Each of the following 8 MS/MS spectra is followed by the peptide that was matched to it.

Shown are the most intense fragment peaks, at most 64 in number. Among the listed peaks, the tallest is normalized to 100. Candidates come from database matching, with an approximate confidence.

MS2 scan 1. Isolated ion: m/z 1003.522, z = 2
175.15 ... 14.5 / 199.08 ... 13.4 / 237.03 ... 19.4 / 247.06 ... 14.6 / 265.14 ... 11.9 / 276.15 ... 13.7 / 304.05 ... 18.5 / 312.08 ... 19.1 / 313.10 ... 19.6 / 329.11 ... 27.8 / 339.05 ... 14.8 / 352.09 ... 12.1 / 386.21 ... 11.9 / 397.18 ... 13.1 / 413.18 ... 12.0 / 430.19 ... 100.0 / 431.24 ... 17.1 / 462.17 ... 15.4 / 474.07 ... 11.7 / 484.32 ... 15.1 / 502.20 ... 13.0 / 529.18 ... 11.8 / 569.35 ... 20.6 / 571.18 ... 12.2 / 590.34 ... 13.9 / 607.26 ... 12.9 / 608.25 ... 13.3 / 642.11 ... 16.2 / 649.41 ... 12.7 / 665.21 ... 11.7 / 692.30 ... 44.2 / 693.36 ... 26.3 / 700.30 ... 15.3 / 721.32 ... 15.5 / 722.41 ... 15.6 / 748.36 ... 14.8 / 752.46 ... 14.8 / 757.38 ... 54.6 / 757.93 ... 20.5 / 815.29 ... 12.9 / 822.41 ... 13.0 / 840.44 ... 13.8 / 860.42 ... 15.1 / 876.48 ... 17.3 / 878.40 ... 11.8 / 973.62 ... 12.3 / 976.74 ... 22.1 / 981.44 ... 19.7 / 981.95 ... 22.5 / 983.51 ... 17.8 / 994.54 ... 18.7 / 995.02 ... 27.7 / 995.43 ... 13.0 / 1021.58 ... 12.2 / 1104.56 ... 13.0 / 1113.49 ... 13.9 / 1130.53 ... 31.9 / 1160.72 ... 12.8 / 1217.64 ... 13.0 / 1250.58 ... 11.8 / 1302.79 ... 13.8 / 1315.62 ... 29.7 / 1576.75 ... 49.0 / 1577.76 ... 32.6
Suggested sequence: TYLDQVRPILDFDTPGR - very strong
Peaks accounted for:
| m/z | ion |
|---|---|
| 175.15 | y1 |
| 329.11 | y3 |
| 430.19 | y4 |
| 692.30 | y6 |
| 1130.53 | y10 |
| 757.38 | y13^2 |
| 265.14 | b2 |
| 876.48 | b7 |
| 1576.75 | b13 |
| 312.08 | y3-NH3 |
| 413.18 | y4-NH3 |
| 1113.49 | y10-NH3 |
| 247.06 | b2-H2O |
| 237.03 | a2 |
| 994.54 | precursor-H2O^2 |
| 431.24 | y4 isotope |
| 1577.76 | b13 isotope |

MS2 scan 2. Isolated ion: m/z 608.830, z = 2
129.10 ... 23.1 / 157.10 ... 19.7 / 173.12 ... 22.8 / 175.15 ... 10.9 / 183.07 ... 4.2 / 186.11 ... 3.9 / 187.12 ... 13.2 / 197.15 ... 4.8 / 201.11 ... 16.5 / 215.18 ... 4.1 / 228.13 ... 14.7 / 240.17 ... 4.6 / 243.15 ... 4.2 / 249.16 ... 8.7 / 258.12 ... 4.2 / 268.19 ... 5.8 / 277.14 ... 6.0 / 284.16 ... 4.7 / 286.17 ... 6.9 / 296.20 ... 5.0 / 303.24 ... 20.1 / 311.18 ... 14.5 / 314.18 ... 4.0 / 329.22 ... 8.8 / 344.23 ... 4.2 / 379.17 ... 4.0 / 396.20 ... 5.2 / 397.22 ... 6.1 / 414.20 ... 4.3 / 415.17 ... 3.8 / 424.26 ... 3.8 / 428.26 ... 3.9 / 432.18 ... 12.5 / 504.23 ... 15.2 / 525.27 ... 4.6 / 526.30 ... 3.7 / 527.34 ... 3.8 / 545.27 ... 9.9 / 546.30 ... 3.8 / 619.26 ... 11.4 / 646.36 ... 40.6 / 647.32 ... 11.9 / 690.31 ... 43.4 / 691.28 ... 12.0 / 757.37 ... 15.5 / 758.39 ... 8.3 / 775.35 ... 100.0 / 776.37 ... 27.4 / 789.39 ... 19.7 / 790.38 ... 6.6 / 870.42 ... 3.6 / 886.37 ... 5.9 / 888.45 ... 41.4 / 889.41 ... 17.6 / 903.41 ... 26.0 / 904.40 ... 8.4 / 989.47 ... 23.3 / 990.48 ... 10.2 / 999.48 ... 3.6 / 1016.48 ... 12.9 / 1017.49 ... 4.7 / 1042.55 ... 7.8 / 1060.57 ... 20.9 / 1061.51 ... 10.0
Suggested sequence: GVATIETIEQR - very strong
Peaks accounted for:
| m/z | ion |
|---|---|
| 175.15 | y1 |
| 303.24 | y2 |
| 432.18 | y3 |
| 545.27 | y4 |
| 646.36 | y5 |
| 775.35 | y6 |
| 888.45 | y7 |
| 989.47 | y8 |
| 1060.57 | y9 |
| 157.10 | b2 |
| 228.13 | b3 |
| 329.22 | b4 |
| 286.17 | y2-NH3 |
| 527.34 | y4-H2O |
| 757.37 | y6-H2O |
| 870.42 | y7-H2O |
| 311.18 | b4-H2O |
| 424.26 | b5-H2O |
| 129.10 | a2 |
| 546.30 | y4 isotope |
| 647.32 | y5 isotope |
| 776.37 | y6 isotope |
| 889.41 | y7 isotope |
| 990.48 | y8 isotope |
| 1061.51 | y9 isotope |

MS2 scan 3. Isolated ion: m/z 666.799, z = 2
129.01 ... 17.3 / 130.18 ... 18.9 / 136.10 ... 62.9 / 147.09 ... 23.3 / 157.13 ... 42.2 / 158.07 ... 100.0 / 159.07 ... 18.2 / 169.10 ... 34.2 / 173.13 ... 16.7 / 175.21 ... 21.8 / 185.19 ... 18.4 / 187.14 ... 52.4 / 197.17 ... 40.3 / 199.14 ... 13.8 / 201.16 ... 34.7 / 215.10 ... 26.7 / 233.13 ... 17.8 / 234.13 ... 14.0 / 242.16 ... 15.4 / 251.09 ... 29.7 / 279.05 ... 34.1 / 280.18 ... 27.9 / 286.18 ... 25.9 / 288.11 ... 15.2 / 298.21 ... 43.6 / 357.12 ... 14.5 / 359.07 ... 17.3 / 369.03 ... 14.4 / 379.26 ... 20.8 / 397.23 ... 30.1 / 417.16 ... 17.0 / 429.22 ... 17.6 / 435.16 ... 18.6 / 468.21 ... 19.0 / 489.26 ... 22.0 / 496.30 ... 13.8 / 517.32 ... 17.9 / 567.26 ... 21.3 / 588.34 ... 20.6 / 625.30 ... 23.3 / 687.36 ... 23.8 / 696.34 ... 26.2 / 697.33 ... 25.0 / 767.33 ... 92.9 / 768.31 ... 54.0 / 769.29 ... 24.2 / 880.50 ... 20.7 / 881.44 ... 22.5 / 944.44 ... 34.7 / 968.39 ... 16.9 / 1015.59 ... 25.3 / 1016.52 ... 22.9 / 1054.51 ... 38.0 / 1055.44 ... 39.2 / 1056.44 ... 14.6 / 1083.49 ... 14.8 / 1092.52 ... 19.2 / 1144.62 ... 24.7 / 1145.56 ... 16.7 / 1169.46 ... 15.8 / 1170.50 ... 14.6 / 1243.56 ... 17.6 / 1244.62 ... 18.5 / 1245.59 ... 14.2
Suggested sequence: YDSSIAENFMR - very strong
Peaks accounted for:
| m/z | ion |
|---|---|
| 175.21 | y1 |
| 567.26 | y4 |
| 696.34 | y5 |
| 767.33 | y6 |
| 1054.51 | y9 |
| 1169.46 | y10 |
| 279.05 | b2 |
| 157.13 | y1-H2O |
| 288.11 | y2-H2O |
| 251.09 | a2 |
| 435.16 | b4-H2O or y3-H2O |
| 880.50 | y7 or b8 |
| 768.31 | y6 isotope |
| 1170.50 | y10 isotope |

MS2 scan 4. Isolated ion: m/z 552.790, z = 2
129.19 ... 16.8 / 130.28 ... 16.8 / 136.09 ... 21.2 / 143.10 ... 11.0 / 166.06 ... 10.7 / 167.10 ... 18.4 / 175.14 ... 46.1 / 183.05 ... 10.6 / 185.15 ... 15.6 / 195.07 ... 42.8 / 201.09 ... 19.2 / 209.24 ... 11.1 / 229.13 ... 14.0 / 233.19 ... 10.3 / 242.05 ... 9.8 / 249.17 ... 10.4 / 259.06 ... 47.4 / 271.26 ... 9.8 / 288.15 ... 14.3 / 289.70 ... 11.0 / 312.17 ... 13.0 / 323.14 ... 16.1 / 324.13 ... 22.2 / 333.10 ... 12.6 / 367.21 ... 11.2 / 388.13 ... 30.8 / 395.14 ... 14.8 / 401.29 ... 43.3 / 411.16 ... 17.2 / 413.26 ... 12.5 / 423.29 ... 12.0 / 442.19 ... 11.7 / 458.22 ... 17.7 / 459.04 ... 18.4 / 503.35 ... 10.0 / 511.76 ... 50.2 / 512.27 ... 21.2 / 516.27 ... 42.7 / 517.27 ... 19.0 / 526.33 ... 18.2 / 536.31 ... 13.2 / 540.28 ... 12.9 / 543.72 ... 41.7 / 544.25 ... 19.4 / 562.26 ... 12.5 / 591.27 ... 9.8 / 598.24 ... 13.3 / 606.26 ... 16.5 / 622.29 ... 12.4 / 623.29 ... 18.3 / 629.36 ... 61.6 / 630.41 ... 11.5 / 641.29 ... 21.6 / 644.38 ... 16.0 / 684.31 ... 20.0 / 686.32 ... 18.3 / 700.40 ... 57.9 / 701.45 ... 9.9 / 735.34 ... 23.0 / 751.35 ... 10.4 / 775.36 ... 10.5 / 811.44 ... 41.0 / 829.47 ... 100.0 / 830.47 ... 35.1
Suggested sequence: QM[Oxidation]EALDLLR - very strong
Peaks accounted for:
| m/z | ion |
|---|---|
| 175.14 | y1 |
| 288.15 | y2 |
| 401.29 | y3 |
| 516.27 | y4 |
| 629.36 | y5 |
| 700.40 | y6 |
| 829.47 | y7 |
| 259.06 | b2-NH3 |
| 388.13 | b3-NH3 |
| 458.22 | b4-H2O |
| 686.32 | b6-H2O |
| 543.72 | precursor-H2O^2 |
| 517.27 | y4 isotope |
| 630.41 | y5 isotope |
| 701.45 | y6 isotope |
| 830.47 | y7 isotope |

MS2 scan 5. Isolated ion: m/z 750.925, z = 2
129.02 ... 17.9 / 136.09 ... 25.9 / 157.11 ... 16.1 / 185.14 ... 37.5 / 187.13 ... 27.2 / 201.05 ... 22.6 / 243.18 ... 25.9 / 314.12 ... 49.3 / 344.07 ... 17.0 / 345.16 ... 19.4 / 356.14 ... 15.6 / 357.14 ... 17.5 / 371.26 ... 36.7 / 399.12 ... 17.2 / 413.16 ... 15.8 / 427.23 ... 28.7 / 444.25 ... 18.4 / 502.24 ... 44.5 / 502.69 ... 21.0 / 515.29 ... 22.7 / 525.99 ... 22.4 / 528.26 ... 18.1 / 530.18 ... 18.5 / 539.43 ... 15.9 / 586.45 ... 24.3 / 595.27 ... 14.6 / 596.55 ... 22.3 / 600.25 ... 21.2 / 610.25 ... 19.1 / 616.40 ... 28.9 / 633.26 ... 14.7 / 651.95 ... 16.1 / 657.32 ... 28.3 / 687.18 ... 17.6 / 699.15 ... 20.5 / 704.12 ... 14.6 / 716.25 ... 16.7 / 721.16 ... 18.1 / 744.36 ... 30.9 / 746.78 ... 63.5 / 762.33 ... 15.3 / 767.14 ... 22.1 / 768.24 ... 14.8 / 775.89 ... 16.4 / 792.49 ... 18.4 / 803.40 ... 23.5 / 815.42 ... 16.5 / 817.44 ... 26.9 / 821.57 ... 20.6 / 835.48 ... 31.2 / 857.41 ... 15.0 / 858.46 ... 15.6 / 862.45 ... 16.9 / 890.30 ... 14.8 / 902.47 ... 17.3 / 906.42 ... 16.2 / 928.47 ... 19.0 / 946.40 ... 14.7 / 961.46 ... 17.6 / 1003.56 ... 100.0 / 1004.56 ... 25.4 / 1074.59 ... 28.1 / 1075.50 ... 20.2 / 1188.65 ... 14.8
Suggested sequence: AIEIAPAGFKDQIK - strong
Peaks accounted for:
| m/z | ion |
|---|---|
| 835.48 | y7 |
| 906.42 | y8 |
| 1003.56 | y9 |
| 502.24 | y9^2 |
| 1074.59 | y10 |
| 185.14 | b2 |
| 314.12 | b3 |
| 427.23 | b4 |
| 595.27 | b6 |
| 129.02 | y1-H2O |
| 243.18 | y2-NH3 |
| 371.26 | y3-NH3 |
| 817.44 | y7-H2O |
| 157.11 | a2 |
| 1004.56 | y9 isotope |
| 1075.50 | y10 isotope |

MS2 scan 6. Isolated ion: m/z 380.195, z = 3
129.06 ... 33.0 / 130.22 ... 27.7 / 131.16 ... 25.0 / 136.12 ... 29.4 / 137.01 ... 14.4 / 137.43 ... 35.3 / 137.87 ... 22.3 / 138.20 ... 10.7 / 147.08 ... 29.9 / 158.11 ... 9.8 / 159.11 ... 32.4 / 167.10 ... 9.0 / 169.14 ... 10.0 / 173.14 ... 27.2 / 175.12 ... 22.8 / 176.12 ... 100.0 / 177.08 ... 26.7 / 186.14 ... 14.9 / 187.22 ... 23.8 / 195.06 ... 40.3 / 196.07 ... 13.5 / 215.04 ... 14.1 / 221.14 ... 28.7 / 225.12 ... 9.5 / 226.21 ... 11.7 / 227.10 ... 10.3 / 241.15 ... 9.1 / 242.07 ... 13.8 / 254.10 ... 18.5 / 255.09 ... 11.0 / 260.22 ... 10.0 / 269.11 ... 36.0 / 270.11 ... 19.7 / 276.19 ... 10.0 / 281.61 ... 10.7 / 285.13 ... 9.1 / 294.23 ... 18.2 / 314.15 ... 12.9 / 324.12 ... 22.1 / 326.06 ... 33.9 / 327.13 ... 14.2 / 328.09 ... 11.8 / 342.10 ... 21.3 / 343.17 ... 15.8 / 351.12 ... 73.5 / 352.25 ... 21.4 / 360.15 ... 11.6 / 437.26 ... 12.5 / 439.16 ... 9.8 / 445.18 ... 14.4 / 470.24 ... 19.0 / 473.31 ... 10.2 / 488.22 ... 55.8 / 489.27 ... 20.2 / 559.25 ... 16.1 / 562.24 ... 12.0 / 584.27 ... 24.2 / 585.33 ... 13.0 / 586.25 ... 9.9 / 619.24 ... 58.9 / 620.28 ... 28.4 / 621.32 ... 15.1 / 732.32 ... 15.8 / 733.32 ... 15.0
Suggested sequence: FTGTIMHGFK - very strong
Peaks accounted for:
| m/z | ion |
|---|---|
| 147.08 | y1 |
| 294.23 | y2 |
| 351.12 | y3 |
| 176.12 | y3^2 |
| 488.22 | y4 |
| 619.24 | y5 |
| 732.32 | y6 |
| 326.06 | b6^2 |
| 129.06 | y1-H2O |
| 470.24 | y4-H2O |
| 221.14 | a2 |
| 352.25 | y3 isotope |
| 489.27 | y4 isotope |
| 620.28 | y5 isotope |

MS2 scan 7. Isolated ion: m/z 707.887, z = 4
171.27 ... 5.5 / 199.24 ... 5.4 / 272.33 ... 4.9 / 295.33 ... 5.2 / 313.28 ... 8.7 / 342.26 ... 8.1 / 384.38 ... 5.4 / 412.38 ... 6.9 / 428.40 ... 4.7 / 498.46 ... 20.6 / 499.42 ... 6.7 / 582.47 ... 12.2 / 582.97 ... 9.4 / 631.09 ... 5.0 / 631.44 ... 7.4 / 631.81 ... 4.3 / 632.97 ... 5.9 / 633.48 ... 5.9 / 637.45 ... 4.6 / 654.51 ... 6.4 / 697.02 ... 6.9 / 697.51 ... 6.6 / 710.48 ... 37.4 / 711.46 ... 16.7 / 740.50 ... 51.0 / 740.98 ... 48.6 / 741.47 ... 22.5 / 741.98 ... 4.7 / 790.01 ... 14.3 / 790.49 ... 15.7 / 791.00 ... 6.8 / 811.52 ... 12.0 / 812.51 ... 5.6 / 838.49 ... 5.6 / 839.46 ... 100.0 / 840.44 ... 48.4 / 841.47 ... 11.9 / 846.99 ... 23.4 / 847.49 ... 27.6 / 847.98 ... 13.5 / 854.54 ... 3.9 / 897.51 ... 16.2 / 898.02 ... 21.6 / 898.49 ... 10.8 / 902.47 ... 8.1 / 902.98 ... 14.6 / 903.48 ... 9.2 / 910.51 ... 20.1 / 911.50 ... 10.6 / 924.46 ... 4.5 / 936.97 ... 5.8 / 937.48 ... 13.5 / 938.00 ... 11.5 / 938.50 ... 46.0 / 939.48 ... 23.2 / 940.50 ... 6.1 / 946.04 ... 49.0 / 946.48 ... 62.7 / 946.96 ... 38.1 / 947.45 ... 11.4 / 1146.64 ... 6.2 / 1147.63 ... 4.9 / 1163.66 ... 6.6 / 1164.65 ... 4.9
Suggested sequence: RDILPDEVPTNVSQTPVLSLPERPR - very strong
Peaks accounted for:
| m/z | ion |
|---|---|
| 428.40 | y3 |
| 654.51 | y5 |
| 384.38 | y6^2 |
| 854.54 | y7 |
| 1163.66 | y10 |
| 582.47 | y10^2 |
| 632.97 | y11^2 |
| 697.02 | y12^2 |
| 740.50 | y13^2 |
| 790.01 | y14^2 |
| 846.99 | y15^2 |
| 897.51 | y16^2 |
| 946.48 | y17^2 |
| 498.46 | b4 |
| 710.48 | b6 |
| 839.46 | b7 |
| 938.50 | b8 |
| 637.45 | y5-NH3 |
| 1146.64 | y10-NH3 |
| 811.52 | a7 |
| 910.51 | a8 |
| 499.42 | b4 isotope |
| 711.46 | b6 isotope |
| 840.44 | b7 isotope |
| 939.48 | b8 isotope |
| 1147.63 | y10-NH3 isotope |
| 1164.65 | y10 isotope |

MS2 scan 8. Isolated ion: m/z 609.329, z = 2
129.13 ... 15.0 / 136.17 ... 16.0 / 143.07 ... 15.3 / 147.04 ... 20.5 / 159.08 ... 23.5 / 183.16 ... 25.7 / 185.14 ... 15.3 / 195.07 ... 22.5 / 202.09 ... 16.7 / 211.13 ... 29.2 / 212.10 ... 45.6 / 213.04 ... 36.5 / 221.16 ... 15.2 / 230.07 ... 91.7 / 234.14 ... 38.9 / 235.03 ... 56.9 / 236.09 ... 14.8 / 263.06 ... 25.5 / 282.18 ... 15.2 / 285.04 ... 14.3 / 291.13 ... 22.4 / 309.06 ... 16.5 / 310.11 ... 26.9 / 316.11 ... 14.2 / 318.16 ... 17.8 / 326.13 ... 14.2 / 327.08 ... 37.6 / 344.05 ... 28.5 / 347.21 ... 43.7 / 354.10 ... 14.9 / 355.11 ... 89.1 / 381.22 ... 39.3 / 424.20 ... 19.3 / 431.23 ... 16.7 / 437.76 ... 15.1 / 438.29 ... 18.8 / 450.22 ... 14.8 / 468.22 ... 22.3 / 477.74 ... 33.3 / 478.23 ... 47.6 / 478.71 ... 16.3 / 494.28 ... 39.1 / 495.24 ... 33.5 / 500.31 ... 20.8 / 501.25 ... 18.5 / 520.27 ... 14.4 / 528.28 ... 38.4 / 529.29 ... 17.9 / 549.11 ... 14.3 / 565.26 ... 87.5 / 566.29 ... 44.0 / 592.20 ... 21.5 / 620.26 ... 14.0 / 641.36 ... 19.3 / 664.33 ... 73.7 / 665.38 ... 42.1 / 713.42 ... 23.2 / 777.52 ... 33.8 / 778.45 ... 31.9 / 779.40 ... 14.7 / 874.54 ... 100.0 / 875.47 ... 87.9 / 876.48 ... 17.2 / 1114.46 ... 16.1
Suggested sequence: DNNPLVAFLSK - very strong
Peaks accounted for:
| m/z | ion |
|---|---|
| 147.04 | y1 |
| 234.14 | y2 |
| 347.21 | y3 |
| 494.28 | y4 |
| 565.26 | y5 |
| 664.33 | y6 |
| 777.52 | y7 |
| 874.54 | y8 |
| 437.76 | y8^2 |
| 230.07 | b2 |
| 344.05 | b3 |
| 129.13 | y1-H2O |
| 212.10 | b2-H2O |
| 326.13 | b3-H2O |
| 327.08 | b3-NH3 |
| 424.20 | b4-NH3 |
| 202.09 | a2 |
| 316.11 | a3 |
| 566.29 | y5 isotope |
| 665.38 | y6 isotope |

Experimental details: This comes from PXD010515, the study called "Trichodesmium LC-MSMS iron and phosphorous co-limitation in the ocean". Sample source (organism): Trichodesmium erythraeum IMS101. For digestion, trypsin was used. Measurements were performed with Orbitrap Fusion as the instrument. Fragments were measured at unit resolution, so match them within 0.5 m/z.